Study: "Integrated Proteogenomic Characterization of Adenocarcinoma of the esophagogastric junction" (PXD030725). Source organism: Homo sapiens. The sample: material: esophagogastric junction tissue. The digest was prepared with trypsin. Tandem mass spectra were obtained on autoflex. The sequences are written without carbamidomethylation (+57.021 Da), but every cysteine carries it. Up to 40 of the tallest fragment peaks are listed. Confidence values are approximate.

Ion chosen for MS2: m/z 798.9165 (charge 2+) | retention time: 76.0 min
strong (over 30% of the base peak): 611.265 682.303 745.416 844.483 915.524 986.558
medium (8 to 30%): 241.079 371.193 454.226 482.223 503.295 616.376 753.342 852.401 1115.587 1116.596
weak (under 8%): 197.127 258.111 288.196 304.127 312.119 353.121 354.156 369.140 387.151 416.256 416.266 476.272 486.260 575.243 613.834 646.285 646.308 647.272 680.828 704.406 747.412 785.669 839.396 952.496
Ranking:
* [Glu->pyro-Glu]-EIEQEAAVELSQLR | moderate, 75%
Fragment matches: y6 = 745.42, b5 = 611.27, y7 = 844.48, y9 = 986.56, y8 = 915.52, b6 = 682.30, b4 = 482.22, y4 = 503.30, int. IEQ = 371.19, y5 = 616.38, b7 = 753.34, a4 = 454.23, b8 = 852.40, y4-NH3 = 486.26, int. EQE = 387.15, int. EQE-H2O = 369.14, y3 = 416.27, a2 = 197.13